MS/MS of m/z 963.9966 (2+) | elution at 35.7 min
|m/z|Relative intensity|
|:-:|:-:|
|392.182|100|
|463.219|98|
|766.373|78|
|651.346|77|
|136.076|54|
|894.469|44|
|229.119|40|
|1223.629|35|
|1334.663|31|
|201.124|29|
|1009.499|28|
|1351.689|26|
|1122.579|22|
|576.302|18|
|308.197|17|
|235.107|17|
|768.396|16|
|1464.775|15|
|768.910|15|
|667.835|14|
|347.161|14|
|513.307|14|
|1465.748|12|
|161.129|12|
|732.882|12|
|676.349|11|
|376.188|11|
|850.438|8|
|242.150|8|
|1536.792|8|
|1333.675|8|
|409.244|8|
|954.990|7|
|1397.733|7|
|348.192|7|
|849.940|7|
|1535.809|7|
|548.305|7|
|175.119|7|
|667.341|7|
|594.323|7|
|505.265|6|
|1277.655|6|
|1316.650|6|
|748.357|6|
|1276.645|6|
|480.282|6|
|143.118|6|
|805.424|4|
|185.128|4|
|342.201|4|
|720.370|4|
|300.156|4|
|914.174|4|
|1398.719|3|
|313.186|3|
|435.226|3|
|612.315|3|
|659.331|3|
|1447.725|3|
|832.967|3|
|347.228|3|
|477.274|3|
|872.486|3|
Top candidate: unknown

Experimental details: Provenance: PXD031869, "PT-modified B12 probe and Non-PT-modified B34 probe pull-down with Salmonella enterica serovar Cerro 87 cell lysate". The sample analysed here came from Salmonella enterica subsp. enterica serovar Cerro. Streptavidin bead pull-down with biotinylated DNA probes, SDS-PAGE, in-gel trypsin digestion, Strata X desalting, nano-LC C18 (44 min gradient), Q Exactive HCD MS/MS, Mascot search. The enzyme used for digestion was trypsin. The peptides were measured on Q Exactive.